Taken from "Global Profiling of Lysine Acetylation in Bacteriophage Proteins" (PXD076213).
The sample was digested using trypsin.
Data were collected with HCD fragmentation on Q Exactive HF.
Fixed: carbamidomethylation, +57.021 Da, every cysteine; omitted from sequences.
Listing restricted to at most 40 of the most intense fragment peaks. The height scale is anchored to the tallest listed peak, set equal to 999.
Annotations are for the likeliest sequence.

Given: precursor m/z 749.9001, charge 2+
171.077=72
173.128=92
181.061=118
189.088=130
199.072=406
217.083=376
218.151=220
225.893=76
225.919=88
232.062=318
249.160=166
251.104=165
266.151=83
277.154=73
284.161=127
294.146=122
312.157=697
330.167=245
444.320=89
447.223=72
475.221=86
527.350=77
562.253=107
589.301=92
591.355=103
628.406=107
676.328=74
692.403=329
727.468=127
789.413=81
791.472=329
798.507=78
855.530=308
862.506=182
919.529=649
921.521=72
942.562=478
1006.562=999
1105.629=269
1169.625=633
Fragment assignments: 218.15: y2 +AK, 444.32: y4 +LI, 591.36: y5 +M(ox), 692.40: y6 +T, 791.47: y7 +V, 862.51: y8 +A, 919.53: y9 +G, 1006.56: y10 +S, 1169.63: y11 +Y, 217.08: b2 +ES, 330.17: b3 +I, 628.41: y6-CH4SO, 727.47: y7-CH4SO, 798.51: y8-CH4SO, 855.53: y9-CH4SO, 942.56: y10-CH4SO, 1105.63: y11-CH4SO, 199.07: b2-H2O, 312.16: b3-H2O, 475.22: b4-H2O, 562.25: b5-H2O, 189.09: a2, 249.16: int(IY-CO), 251.10: int(YS), 277.15: int(IY)
Best candidate: ESIYSGAVTM(ox)LIAK, probability 99%
Molecular formula: C66H111N15O22S
Precursor error: +7.2 ppm
Share of listed intensity explained: 82%
Cleavages seen: 10 of 13
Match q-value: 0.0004
Residues whose order the peaks leave open: E1-S2, A13-K14